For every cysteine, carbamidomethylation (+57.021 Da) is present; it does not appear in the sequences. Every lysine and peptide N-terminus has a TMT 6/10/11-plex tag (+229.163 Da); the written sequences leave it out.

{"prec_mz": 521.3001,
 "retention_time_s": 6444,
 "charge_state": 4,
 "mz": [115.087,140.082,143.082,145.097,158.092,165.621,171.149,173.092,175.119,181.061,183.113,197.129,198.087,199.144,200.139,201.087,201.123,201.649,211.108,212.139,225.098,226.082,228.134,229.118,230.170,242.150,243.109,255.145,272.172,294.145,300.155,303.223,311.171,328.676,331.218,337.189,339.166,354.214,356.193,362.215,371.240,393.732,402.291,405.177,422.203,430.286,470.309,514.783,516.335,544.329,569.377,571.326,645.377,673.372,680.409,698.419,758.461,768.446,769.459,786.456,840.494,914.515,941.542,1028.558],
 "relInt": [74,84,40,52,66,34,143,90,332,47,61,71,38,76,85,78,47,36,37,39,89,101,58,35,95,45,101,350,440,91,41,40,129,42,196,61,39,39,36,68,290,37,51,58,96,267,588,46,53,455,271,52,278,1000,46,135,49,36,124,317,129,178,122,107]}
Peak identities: 175.12 (y1 +R), 272.17 (y2 +P), 371.24 (y3 +V), 470.31 (y4 +V), 569.38 (y5 +V), 698.42 (y6 +E), 769.46 (y7 +A), 840.49 (y8 +A), 941.54 (y9 +T), 331.22 (b1 +T), 430.29 (b2 +V), 544.33 (b3 +N), 673.37 (b4 +E), 786.46 (b5 +L), 914.52 (b6 +Q), 1028.56 (b7 +N), 158.09 (y1-NH3), 255.15 (y2-NH3), 354.21 (y3-NH3), 680.41 (y6-H2O), 768.45 (b5-H2O), 303.22 (a1), 402.29 (a2), 516.34 (a3), 645.38 (a4), 758.46 (a5), 115.09 (int. AA-CO), 143.08 (int. AA), 145.10 (int. TA-CO), 171.15 (int. VV-CO), 173.09 (int. TA), 197.13 (int. VP), 199.14 (int. VV), 200.14 (int. NL-CO), 201.09 (int. AE), 201.12 (int. EV-CO), 211.11 (int. EV-H2O), 228.13 (int. NL), 229.12 (int. EV), 242.15 (int. LQ), 243.11 (int. QN), 300.16 (int. AEV), 356.19 (int. LQN), 230.17 (tag ion)
Likeliest peptide: TVNELQNLTAAEVVVPR
Confidence: 0.99
Modifications: only the fixed ones
Elemental formula: C88[13C]4H157N24[15N]O29
Explained intensity: 85%
Bond coverage: 16 of 16
Protein: Insulin-like growth factor 2 mRNA-binding protein 1 (IGF2BP1, Q9NZI8)
Protein positions: 509-525
Observed mass: 2081.171 Da
Order not fixed by the main ion series: none

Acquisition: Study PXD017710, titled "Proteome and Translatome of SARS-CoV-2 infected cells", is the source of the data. Sampled organism(s): Homo sapiens. Methanol/chloroform precipitation, urea lysis, LysC/trypsin digestion, C18 SepPak desalting, TMT labelling, pooling, high-pH reversed-phase fractionation (8 fractions); Q Exactive HF. The sample: run type: fraction series; material: cells; fraction: 4. The digestion used trypsin. The fragmentation method was HCD, and the measurements were made on Q Exactive HF.